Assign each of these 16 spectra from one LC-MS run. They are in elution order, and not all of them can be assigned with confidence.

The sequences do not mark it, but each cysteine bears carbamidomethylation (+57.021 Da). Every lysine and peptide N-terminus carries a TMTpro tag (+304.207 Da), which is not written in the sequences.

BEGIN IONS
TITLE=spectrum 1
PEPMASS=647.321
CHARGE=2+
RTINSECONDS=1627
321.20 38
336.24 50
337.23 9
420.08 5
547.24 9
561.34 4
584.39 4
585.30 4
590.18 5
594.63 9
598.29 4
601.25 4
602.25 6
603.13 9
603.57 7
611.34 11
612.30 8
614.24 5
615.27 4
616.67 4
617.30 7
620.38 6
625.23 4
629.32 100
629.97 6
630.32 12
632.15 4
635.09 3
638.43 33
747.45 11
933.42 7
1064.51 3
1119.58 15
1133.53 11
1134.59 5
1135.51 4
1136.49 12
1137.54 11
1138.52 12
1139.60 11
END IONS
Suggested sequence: GAGAGEGEADR
P(correct): 0.90
Other possibilities: -
Mods: only the fixed ones | Taxon: Streptomyces formicae
Interpreted peaks: 638.43 p-H2O++, 1119.58 b10, 747.45 b6, 547.24 y5, 933.42 b8, 561.34 b4

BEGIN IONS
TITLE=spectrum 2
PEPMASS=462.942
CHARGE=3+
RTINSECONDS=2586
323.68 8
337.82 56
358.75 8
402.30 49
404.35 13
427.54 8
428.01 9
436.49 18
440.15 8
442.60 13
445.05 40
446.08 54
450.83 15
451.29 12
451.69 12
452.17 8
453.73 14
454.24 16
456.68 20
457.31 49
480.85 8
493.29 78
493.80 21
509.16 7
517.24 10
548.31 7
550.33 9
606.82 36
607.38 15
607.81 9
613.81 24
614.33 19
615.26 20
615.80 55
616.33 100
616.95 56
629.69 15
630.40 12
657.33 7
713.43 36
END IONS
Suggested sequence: VNRPVDINR
P(correct): 0.99
Other possibilities: -
Mods: only the fixed ones | Taxon: Streptomyces formicae
Interpreted peaks: 616.33 y5, 493.29 b6++, 337.82 b3++, 457.31 p-H2O+++, 402.30 y3, 606.82 b8++, 713.43 y6, 404.35 b1, 517.24 y4, 657.33 b3-NH3

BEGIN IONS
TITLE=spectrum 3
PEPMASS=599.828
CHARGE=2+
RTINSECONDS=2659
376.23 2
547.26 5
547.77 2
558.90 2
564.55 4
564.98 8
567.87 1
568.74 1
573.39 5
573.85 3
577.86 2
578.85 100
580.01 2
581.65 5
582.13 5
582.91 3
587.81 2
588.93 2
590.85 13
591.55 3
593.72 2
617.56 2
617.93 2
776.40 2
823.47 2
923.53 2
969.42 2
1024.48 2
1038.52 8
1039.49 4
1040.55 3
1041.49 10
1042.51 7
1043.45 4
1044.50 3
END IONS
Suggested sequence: ASAGNAFTR
P(correct): 0.90
Other possibilities: -
Mods: only the fixed ones | Taxon: Streptomyces formicae
Interpreted peaks: 590.85 p-H2O++, 573.39 b4-H2O, 823.47 y8, 923.53 b7

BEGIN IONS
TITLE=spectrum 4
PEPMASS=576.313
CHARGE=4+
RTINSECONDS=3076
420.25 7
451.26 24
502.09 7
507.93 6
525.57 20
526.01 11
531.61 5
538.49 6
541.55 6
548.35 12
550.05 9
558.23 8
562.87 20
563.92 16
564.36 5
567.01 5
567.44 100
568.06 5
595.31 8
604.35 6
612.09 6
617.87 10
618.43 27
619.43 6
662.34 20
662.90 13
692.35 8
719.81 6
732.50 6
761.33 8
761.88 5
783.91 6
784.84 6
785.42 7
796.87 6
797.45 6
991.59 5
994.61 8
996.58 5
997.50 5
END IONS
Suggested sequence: RINGVDYNSPTADGSK
P(correct): 0.90
Other possibilities: -
Mods: only the fixed ones | Taxon: Streptomyces formicae
Interpreted peaks: 451.26 y1, 662.34 b9++, 595.31 y3, 692.35 y4-H2O, 761.33 b11++, 538.49 y2, 796.87 b12++

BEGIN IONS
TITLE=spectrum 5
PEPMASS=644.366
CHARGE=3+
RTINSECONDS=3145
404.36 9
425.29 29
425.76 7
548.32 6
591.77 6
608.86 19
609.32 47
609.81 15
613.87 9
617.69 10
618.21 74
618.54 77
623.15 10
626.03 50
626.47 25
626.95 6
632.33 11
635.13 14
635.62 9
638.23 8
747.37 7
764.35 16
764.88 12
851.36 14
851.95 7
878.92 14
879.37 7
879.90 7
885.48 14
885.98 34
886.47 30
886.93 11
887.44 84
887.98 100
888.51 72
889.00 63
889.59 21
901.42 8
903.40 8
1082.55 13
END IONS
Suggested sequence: VTGNAYGDEIKR
P(correct): 0.90
Other possibilities: -
Mods: only the fixed ones | Taxon: Streptomyces formicae
Interpreted peaks: 425.29 y4++, 764.35 y11++, 878.92 b11++, 1082.55 b8, 404.36 b1, 747.37 b5

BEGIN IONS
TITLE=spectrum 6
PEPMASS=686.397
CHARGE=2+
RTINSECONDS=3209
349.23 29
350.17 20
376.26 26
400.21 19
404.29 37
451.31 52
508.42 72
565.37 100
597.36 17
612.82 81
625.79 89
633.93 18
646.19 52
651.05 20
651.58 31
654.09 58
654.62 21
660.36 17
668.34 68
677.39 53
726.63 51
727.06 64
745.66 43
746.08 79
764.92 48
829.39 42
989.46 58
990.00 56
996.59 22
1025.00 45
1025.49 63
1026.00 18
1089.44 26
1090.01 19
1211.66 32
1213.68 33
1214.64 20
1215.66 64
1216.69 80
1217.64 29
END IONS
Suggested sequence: AAGGSWSK
P(correct): 0.90
Other possibilities: -
Mods: only the fixed ones | Taxon: Streptomyces formicae
Interpreted peaks: 677.39 p-H2O++, 451.31 y1, 376.26 b1, 996.59 y7

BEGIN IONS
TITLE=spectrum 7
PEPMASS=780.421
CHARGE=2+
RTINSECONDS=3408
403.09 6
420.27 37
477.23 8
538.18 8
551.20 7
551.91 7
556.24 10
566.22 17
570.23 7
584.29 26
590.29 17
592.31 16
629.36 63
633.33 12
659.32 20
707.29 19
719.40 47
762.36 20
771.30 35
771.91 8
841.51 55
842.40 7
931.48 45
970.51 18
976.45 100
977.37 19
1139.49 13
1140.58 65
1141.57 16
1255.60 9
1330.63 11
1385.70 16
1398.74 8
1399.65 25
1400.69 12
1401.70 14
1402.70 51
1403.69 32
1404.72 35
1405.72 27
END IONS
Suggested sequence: DGIEPDVAAAAAR
P(correct): 0.99
Other possibilities: -
Mods: only the fixed ones | Taxon: Streptomyces formicae
Interpreted peaks: 1140.58 y12, 629.36 y7, 841.51 y9, 719.40 b4, 931.48 b6, 420.27 b1, 771.30 p-H2O++, 970.51 y10, 590.29 b3, 1385.70 b12, 1141.57 y12 iso1, 477.23 b2, 842.40 y9 iso1

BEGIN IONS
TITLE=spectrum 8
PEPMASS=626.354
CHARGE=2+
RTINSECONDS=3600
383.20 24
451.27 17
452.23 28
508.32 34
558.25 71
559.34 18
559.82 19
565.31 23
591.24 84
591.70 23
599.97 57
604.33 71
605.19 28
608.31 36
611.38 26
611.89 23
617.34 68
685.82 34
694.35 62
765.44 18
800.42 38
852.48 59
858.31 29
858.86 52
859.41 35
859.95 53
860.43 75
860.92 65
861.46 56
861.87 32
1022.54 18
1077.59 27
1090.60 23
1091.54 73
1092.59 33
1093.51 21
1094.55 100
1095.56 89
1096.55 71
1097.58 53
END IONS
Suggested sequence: FLEASPQR
P(correct): 0.99
Other possibilities: -
Mods: only the fixed ones | Taxon: Streptomyces formicae
Interpreted peaks: 558.25 y5, 617.34 p-H2O++, 694.35 b3, 852.48 b5, 800.42 y7, 452.23 b1, 1077.59 b7, 383.20 y3-NH3, 565.31 b2, 765.44 b4, 559.34 y5 iso1

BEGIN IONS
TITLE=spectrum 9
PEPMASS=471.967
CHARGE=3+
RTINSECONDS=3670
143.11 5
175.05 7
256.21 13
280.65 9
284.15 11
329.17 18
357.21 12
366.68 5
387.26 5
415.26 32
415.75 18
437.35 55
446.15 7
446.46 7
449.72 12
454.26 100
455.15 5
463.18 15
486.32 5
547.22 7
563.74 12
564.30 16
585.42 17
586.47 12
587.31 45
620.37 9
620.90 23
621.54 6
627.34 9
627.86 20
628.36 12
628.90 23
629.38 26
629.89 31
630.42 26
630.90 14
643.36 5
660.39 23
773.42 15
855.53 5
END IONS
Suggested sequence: VRPGDVVVLR
P(correct): 0.50
Other possibilities: PALADRVVLR (0.45)
Interpreted peaks (best match): 415.26 b5++, 629.38 a3, 329.17 b3++, 585.42 y5, 564.30 b8++, 620.37 b9++, 280.65 b2++, 175.05 y1, 387.26 y3, 486.32 y4

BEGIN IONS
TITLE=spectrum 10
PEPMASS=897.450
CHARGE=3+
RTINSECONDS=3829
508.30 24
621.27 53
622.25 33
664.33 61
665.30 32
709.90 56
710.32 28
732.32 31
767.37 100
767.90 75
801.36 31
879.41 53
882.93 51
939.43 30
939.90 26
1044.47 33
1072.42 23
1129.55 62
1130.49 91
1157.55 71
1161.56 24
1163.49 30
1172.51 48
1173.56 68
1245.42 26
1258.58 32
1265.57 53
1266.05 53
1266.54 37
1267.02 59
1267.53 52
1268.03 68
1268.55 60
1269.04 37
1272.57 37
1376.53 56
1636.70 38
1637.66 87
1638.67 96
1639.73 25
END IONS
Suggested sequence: EIHEATGDDRTPEQVAEGYLR
P(correct): 0.90
Other possibilities: -
Mods: only the fixed ones | Taxon: Streptomyces formicae
Interpreted peaks: 767.37 y13++, 1157.55 b8, 709.90 y12++, 1272.57 b9, 1258.58 b20++, 939.43 y17++, 1161.56 y10, 508.30 y4, 1072.42 y19++

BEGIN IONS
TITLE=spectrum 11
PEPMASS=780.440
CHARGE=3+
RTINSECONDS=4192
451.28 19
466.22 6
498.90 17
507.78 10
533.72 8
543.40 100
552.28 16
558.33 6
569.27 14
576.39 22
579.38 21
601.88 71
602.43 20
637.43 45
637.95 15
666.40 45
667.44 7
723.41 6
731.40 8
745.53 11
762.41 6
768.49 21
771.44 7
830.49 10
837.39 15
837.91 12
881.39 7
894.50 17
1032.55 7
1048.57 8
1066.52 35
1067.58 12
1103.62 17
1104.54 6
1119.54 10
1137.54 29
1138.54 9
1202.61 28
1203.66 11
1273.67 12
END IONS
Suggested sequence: DIAQVTTAVANGDLSQK
P(correct): 0.80
Other possibilities: NIAQVTTAVANGDLSQK isolated at M+1 (0.10)
Interpreted peaks (best match): 666.40 y3, 576.39 a3, 579.38 y2, 602.43 b9++, 451.28 y1, 894.50 y5, 637.95 b10++, 837.39 b14++, 569.27 y8++, 1119.54 y8-NH3, 1048.57 y7-NH3, 667.44 y3 iso1, 762.41 y4-NH3, 723.41 b12++

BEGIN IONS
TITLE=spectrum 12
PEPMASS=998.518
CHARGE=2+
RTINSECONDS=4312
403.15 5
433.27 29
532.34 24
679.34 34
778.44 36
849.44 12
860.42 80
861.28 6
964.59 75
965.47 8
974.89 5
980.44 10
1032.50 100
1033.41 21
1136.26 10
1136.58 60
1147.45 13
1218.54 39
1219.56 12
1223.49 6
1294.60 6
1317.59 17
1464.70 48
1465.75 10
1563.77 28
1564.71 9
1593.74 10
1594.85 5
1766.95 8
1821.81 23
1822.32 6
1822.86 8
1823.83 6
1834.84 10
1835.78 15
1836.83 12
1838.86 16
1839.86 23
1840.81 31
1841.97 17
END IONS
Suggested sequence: QVFVADGDSAGLELDR
P(correct): 0.99
Other possibilities: -
Mods: only the fixed ones | Taxon: Streptomyces formicae
Interpreted peaks: 1032.50 y10, 860.42 y8, 964.59 b6, 1136.58 b8, 1464.70 y14, 1218.54 y12, 778.44 b4, 679.34 b3, 433.27 b1, 1563.77 y15, 532.34 b2 or y4, 1821.81 b15, 1033.41 y10 iso1, 1317.59 y13, 1147.45 y11, 849.44 b5, 1219.56 y12 iso1, 1593.74 b13, 1465.75 y14 iso1, 1564.71 y15 iso1, 965.47 b6 iso1, 861.28 y8 iso1, 1294.60 b10, 1223.49 b9, 403.15 y3, 1594.85 b13 iso1

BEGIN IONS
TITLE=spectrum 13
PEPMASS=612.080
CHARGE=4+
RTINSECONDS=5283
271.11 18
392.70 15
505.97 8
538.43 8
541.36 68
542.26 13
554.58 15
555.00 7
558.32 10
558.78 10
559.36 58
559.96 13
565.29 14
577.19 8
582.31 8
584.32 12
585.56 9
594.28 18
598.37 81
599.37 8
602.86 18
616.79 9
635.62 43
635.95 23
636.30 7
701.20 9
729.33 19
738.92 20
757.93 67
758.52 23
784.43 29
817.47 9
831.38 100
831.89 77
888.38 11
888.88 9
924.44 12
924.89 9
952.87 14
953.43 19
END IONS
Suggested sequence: GTFPADHVVSAAGFWGPVIGR
P(correct): 0.90
Other possibilities: -
Mods: only the fixed ones | Taxon: Streptomyces formicae
Interpreted peaks: 831.38 b14++, 598.37 y6, 541.36 y5, 757.93 b13++, 784.43 y7, 729.33 b12++, 953.43 b16++, 392.70 y7++, 565.29 b8++, 542.26 y5 iso1, 924.44 b15++, 599.37 y6 iso1, 582.31 a3

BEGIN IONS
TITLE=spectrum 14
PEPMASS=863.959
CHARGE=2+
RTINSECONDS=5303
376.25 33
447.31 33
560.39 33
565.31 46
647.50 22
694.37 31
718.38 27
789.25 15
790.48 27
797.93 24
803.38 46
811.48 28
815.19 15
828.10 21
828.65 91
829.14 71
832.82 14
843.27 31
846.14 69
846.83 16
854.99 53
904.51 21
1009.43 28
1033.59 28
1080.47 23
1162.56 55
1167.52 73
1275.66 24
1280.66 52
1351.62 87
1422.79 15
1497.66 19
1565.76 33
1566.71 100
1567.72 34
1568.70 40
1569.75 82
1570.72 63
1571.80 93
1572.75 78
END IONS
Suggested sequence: AALSAWEELGGYR
P(correct): 0.99
Other possibilities: -
Mods: only the fixed ones | Taxon: Streptomyces formicae
Interpreted peaks: 1351.62 y12, 1167.52 y10, 1162.56 b8, 854.99 p-H2O++, 1280.66 y11, 565.31 y5, 376.25 b1, 447.31 b2, 560.39 b3, 694.37 y6, 1009.43 y8, 1033.59 b7, 718.38 b5, 1275.66 b9, 1080.47 y9, 647.50 b4, 904.51 b6

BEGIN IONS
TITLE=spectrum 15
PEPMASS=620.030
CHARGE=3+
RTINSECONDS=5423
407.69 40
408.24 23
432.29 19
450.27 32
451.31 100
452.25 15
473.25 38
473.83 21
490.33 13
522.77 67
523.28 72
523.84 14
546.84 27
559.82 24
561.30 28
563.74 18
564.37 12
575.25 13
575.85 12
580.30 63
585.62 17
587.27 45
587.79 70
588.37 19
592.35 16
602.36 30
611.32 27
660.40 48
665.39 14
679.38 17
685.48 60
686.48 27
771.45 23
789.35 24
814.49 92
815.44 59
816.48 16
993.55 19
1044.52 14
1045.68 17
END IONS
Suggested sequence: VPALPYVPGLEVSGR
P(correct): 0.90
Other possibilities: -
Mods: only the fixed ones | Taxon: Streptomyces formicae
Interpreted peaks: 814.49 y8, 523.28 b7++, 587.79 y11++, 685.48 b4, 815.44 y8 iso1, 660.40 y6, 407.69 y8++, 473.25 a2, 686.48 b4 iso1, 679.38 y13++, 1044.52 b7

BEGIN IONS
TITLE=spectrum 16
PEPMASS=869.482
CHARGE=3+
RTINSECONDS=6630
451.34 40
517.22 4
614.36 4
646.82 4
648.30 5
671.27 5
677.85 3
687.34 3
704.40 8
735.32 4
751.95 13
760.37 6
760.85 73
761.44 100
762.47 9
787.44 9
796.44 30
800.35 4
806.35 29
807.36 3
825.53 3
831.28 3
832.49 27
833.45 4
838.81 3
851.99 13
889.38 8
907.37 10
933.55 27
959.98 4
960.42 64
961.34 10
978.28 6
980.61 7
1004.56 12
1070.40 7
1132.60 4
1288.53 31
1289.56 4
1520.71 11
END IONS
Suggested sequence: EVDPPVLDVLNMGVHQLLGTR
P(correct): 0.60
Other possibilities: M(+15.99)PVDLRPNAPHGAEPFLLRR (0.05)
Interpreted peaks (best match): 960.42 b15++, 806.35 y7-H2O, 980.61 y9, 648.30 b3, 687.34 y6

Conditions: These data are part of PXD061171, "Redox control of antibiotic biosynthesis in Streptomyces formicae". The origin of the sample is Streptomyces formicae. Sample conditions: material: whole-cell biomass; medium: SFM agar; time: 5 days growth. Protease: trypsin. Instrument: Orbitrap Eclipse; fragmentation: CID. The fragment scans are low resolution (about ±0.5 m/z).